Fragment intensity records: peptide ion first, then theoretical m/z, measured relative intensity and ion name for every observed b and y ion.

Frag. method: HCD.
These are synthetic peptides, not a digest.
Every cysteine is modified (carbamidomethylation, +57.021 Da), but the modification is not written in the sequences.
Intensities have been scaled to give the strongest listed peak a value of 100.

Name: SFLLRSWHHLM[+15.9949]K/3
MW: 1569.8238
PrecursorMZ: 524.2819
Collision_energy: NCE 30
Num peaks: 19
147.113 14 y1
235.108 37 b2
272.649 11 y4++
294.148 15 y2
341.179 6 y5++
348.192 4 b3
407.232 12 y3
514.277 7 b8++
544.291 25 y4
555.785 5 y8++
582.807 14 b9++
612.327 29 y9++
639.349 12 b10++
668.869 100 y10++
681.350 12 y5
712.866 8 b11++
742.403 10 y11++
890.488 10 b7
1027.547 18 b8

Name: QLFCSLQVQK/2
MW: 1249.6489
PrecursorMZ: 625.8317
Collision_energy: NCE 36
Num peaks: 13
147.113 64 y1
242.150 67 b2
275.171 53 y2
374.240 78 y3
389.218 36 b3
431.726 4 y7++
502.298 43 y4
615.382 36 y5
636.281 14 b5
702.414 100 y6
862.445 96 y7
1009.514 84 y8
1122.598 7 y9

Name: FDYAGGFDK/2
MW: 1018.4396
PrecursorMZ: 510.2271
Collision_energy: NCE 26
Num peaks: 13
147.113 5 y1
262.140 6 y2
263.103 54 b2
379.179 8 y7++
409.208 3 y3
426.166 15 b3
466.230 5 y4
497.203 3 b4
523.251 56 y5
594.288 55 y6
611.246 3 b6
757.352 100 y7
872.378 43 y8

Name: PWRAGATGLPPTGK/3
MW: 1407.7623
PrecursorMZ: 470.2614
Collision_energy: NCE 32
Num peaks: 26
147.113 13 y1
201.621 1 y4++
204.134 13 y2
220.624 1 b3++
250.147 30 y5++
256.142 2 b4++
284.653 1 b5++
305.182 7 y3
320.172 4 b6++
370.696 4 b7++
399.206 13 b8++
402.235 33 y4
440.240 3 b3
455.748 7 b9++
499.287 100 y5
504.275 2 b10++
511.278 1 b4
563.322 3 y12++
568.299 4 b5
612.372 4 y6
639.336 13 b6
656.362 18 y13++
669.393 4 y7
740.384 3 b7
797.405 51 b8
910.489 16 b9

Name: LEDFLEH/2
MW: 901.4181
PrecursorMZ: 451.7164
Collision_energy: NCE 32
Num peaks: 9
156.077 100 y1
243.134 53 b2
285.119 39 y2
358.161 9 b3
398.203 21 y3
505.229 6 b4
545.272 16 y4
660.299 54 y5
789.341 31 y6

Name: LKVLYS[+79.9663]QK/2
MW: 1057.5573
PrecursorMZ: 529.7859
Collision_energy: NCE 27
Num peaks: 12
147.113 16 y1
242.186 91 b2
275.171 9 y2
341.255 40 b3
442.170 16 y3
454.339 12 b4
473.244 20 y7++
605.233 13 y4
617.402 5 b5
718.317 36 y5
817.386 100 y6
945.481 4 y7

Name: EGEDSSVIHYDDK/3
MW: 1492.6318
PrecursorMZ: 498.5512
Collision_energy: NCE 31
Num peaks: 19
147.113 28 y1
187.071 19 b2
262.140 100 y2
339.148 26 y5++
377.167 17 y3
395.690 34 y6++
445.224 31 y7++
488.740 43 y8++
532.256 59 y9++
540.230 55 y4
589.770 51 y10++
654.291 5 y11++
677.289 90 y5
682.802 6 y12++
790.373 66 y6
889.441 17 y7
976.473 12 y8
1063.505 3 y9
1178.532 4 y10

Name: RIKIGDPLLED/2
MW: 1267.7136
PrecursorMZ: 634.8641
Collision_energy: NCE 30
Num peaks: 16
134.045 2 y1
263.087 18 y2
270.192 7 b2
342.214 10 b6++
376.171 16 y3
390.740 4 b7++
398.287 7 b3
447.282 94 b8++
503.824 100 b9++
511.371 12 b4
568.345 49 b10++
586.308 34 y5
683.420 95 b6
780.473 3 b7
893.557 37 b8
1006.641 32 b9